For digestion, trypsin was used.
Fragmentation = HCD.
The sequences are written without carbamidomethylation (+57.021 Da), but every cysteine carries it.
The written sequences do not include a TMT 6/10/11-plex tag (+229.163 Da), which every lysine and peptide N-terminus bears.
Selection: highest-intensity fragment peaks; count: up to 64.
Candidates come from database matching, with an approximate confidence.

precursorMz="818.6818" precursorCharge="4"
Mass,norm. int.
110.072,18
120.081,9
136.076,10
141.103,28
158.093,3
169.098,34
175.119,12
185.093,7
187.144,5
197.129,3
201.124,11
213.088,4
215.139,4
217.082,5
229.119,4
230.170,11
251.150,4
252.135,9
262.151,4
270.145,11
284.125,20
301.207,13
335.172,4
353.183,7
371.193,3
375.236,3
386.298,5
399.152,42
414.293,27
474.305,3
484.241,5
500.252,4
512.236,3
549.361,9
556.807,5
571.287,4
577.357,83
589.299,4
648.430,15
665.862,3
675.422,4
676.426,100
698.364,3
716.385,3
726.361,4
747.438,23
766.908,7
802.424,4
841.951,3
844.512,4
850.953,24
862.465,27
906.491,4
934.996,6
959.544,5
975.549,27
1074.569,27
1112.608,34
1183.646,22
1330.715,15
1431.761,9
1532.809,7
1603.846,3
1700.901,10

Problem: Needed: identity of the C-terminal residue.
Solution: Arginine, written R.

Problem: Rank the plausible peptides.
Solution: AIYVPADDLTDPAPATTFAHLDATTVLSR
Probability: 99%

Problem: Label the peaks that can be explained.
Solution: 110.072 [imm. H], 120.081 [imm. F], 136.076 [imm. Y], 141.103 [int(PA-CO)], 158.093 [y1-NH3], 169.098 [int(PA)], 175.119 [y1], 185.093 [int(DP-CO)], 187.144 [int(LT-CO)], 197.129 [int(VP)], 201.124 [int(TV)], 213.088 [int(DP)], 215.139 [int(LT)], 217.082 [int(TD)], 229.119 [int(DL)], 230.170 [cleaved tag], 251.150 [int(HL)], 252.135 [int(PAT-H2O)], 262.151 [y2], 270.145 [int(PAT)], 284.125 [int(PAD)], 301.207 [b1], 371.193 [int(PATT)], 375.236 [y3], 386.298 [a2], 399.152 [int(PADD)], 414.293 [b2], 474.305 [y4], 512.236 [int(PADDL)], 549.361 [a3], 556.807 [y10^2+], 577.357 [b3], 589.299 [int(PATTFA)], 648.430 [a4], 665.862 [y12^2+], 676.426 [b4], 716.385 [y13^2+], 747.438 [y7], 766.908 [y14^2+], 802.424 [y15^2+], 841.951 [y16-H2O^2+], 844.512 [b6], 850.953 [y16^2+], 862.465 [y8], 934.996 [y18^2+], 959.544 [b7], 975.549 [y9], 1074.569 [b8], 1112.608 [y10], 1183.646 [y11], 1330.715 [y12], 1431.761 [y13], 1532.809 [y14], 1603.846 [y15], 1700.901 [y16]

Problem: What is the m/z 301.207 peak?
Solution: At m/z 301.207: b1, corresponding to the first residue (A), charge 1+.